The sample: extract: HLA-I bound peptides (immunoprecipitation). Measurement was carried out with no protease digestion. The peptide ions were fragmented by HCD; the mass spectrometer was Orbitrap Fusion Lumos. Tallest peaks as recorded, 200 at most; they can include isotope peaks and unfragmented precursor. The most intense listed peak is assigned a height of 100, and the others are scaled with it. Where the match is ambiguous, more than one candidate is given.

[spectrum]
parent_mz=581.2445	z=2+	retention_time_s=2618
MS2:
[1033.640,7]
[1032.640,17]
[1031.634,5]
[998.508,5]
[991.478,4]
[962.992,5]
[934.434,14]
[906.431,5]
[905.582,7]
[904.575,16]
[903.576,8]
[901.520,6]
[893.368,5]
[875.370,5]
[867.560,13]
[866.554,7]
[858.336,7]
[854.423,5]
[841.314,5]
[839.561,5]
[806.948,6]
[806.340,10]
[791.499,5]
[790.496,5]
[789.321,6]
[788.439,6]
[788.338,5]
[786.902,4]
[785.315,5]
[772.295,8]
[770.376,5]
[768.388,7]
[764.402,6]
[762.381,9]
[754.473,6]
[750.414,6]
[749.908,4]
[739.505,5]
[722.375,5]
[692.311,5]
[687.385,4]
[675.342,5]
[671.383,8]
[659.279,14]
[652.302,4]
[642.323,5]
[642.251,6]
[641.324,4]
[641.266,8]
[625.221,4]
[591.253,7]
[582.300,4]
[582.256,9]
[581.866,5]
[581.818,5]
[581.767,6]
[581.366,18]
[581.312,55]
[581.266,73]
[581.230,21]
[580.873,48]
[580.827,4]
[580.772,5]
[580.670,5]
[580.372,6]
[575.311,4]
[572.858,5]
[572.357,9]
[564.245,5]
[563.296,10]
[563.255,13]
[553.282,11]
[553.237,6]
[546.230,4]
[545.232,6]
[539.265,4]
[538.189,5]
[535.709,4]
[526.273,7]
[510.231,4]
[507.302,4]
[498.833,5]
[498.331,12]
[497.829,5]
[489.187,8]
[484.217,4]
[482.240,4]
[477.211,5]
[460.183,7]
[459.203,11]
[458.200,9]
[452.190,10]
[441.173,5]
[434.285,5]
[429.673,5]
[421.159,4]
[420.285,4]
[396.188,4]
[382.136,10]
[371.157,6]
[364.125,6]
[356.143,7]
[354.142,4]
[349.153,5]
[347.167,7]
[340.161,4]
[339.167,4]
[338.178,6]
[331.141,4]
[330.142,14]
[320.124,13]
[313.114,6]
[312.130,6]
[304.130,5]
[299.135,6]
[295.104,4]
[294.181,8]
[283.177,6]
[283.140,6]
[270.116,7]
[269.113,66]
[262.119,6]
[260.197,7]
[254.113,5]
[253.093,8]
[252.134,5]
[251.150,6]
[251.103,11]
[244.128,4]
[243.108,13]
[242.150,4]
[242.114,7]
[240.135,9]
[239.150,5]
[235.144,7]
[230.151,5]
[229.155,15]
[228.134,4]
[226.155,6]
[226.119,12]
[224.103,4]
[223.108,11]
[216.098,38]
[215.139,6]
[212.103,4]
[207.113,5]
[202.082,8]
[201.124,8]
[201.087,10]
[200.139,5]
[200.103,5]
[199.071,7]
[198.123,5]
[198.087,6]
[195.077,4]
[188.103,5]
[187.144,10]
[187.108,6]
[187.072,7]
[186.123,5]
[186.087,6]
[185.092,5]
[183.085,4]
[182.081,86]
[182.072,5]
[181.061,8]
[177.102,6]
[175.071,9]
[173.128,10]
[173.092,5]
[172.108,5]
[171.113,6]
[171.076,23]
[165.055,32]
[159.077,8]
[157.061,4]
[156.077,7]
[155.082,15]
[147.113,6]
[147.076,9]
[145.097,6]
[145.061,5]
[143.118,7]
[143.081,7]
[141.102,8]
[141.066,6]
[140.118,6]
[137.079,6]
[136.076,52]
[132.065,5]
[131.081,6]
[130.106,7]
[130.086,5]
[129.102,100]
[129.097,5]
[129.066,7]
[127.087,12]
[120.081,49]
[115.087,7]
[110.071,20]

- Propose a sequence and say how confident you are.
  SQNQSNFSSY
Certainty: 99%

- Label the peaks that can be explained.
  182.08: y1; 269.11: y2; 356.14: y3; 216.10: b2; 330.14: b3; 458.20: b4; 545.23: b5; 659.28: b6; 806.34: b7; 893.37: b8; 251.10: y2-H2O; 198.09: b2-H2O; 199.07: b2-NH3; 312.13: b3-H2O; 313.11: b3-NH3; 441.17: b4-NH3; 641.27: b6-H2O; 642.25: b6-NH3; 788.34: b7-H2O; 789.32: b7-NH3; 875.37: b8-H2O; 188.10: a2; 331.14: internal SNF-H2O; 349.15: internal SNF; 477.21: internal QSNF; 120.08: F immonium; 136.08: Y immonium; 137.08: Y immonium 13C; 183.09: y1 13C; 270.12: y2 13C

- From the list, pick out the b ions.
  b2, b3, b4, b5, b6, b7 and b8.

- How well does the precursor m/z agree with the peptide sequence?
  We calculate m/z 581.2440, so the error is +0.9 ppm.

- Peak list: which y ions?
  y1, y2 and y3.